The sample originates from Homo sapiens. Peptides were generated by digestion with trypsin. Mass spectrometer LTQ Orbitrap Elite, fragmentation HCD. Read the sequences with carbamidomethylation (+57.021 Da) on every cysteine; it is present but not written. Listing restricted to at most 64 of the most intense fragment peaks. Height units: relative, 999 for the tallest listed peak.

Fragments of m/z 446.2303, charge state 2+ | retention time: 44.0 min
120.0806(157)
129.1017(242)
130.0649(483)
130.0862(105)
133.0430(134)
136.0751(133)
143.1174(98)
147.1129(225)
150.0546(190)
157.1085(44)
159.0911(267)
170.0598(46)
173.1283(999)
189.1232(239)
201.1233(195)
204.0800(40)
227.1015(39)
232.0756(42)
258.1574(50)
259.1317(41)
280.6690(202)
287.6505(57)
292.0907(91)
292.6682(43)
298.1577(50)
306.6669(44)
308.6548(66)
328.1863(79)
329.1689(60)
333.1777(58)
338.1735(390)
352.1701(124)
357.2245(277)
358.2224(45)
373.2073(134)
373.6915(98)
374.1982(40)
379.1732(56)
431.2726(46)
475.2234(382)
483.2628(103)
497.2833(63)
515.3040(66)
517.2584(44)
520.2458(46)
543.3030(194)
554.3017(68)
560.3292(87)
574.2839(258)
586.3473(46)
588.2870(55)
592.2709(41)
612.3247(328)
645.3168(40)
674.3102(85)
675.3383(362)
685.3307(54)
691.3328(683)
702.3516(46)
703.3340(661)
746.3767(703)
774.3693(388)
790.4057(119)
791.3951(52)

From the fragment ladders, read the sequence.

For precursor m/z 446.2303 and charge 2+: neutral mass 890.446 Da.

We read the y series from the C-terminus, starting from water plus a proton (19.018):
y2 189.1232: +170.1054 = a gap (could be A + V, or G + L/I, in either order)
y ion 691.3328: +502.2096 = unidentified residues
y ion 790.4057: +99.0729 = V
Final y -> MH+: 101.05 = T

b ladder, read from the N-terminal end, beginning with a proton (1.007):
b2 201.1233: +200.1160 = a gap (could be L/I + S, or T + V, in either order)
b3 357.2245: +156.1012 = R
b4 543.3030: +186.0785 = W
b5 703.3340: +160.0310 = C(+57.02)
b6 774.3693: +71.0353 = A
Going from the last b ion to the whole peptide (MH+ minus water): 99.07 = V

TVRWCAV is the matched peptide, and its calculated mass is 890.443 Da.

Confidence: 0.99
Peaks accounted for:
  133.04 immonium C(cam)
  159.09 immonium W
  173.13 a2+
  189.12 y2+
  201.12 b2+
  204.08 int. CA-CO
  232.08 int. CA
  352.17 b5++
  357.22 b3+
  379.17 b6-NH3++
  543.30 b4+
  674.31 y5-NH3+
  675.34 a5+
  691.33 y5+
  703.33 b5+
  746.38 a6+
  774.37 b6+
  790.41 y6+